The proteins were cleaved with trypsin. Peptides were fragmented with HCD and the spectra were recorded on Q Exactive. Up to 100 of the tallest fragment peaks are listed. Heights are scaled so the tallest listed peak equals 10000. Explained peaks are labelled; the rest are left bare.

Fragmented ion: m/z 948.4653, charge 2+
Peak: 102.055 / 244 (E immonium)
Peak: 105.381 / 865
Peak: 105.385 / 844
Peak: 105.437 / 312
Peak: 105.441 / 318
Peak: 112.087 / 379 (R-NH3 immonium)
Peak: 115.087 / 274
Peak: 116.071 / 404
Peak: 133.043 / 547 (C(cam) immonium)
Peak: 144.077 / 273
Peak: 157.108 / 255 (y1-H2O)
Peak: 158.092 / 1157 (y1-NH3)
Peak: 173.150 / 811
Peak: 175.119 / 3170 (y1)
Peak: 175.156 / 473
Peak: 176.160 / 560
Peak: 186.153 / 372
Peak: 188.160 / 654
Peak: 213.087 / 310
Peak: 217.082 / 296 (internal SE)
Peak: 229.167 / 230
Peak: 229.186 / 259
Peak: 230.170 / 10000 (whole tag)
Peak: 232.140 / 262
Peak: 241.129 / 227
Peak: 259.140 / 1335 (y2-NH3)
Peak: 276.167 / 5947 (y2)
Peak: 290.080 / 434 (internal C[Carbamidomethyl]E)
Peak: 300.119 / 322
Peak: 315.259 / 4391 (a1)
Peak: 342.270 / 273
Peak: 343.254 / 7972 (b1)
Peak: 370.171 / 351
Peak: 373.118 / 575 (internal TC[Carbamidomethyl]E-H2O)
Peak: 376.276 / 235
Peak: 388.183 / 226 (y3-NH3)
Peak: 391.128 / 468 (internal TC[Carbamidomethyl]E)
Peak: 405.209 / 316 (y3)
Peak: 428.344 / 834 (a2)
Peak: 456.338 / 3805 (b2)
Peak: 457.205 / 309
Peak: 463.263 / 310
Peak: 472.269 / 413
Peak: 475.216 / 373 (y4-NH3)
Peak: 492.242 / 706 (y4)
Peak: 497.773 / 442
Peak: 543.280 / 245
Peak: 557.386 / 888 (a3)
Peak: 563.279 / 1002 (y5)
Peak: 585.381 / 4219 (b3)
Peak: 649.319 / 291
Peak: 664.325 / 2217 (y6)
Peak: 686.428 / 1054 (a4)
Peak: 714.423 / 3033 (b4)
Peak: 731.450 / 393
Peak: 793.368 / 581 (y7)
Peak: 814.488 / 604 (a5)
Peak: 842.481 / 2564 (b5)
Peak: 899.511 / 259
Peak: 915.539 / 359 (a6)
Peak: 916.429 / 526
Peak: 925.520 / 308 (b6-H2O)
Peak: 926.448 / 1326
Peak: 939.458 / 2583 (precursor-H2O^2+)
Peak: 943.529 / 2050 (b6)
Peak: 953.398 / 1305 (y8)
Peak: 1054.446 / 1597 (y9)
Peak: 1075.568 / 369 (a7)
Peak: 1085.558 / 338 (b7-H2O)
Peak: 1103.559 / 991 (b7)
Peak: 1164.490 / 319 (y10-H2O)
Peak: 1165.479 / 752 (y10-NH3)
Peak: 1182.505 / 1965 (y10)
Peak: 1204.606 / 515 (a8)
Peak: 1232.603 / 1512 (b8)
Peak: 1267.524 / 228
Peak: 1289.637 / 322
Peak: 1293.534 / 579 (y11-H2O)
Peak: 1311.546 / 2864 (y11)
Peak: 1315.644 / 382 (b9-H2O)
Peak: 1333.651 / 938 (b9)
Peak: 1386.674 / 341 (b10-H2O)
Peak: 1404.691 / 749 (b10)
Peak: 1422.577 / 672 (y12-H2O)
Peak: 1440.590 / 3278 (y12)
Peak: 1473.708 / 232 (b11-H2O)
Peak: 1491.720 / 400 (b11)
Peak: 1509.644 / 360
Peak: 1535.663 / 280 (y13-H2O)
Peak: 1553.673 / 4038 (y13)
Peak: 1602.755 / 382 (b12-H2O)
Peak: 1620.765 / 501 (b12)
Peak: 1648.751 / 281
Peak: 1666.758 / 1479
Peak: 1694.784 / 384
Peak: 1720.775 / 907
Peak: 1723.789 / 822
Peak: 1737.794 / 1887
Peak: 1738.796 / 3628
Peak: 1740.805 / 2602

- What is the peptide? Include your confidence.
  [TMT6plex]-LLEEQTC[Carbamidomethyl]ETASETR
Estimated probability: 99%

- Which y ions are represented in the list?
  y1, y2, y3, y4, y5, y6, y7, y8, y9, y10, y11, y12 and y13.

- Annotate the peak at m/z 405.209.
  The peak at m/z 405.209 is y3: the last 3 residues (ETR), charge 1+.

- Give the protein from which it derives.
  A-kinase anchor protein 8 (Akap8, Q63014), residues 620 to 633.

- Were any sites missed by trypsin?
  Zero.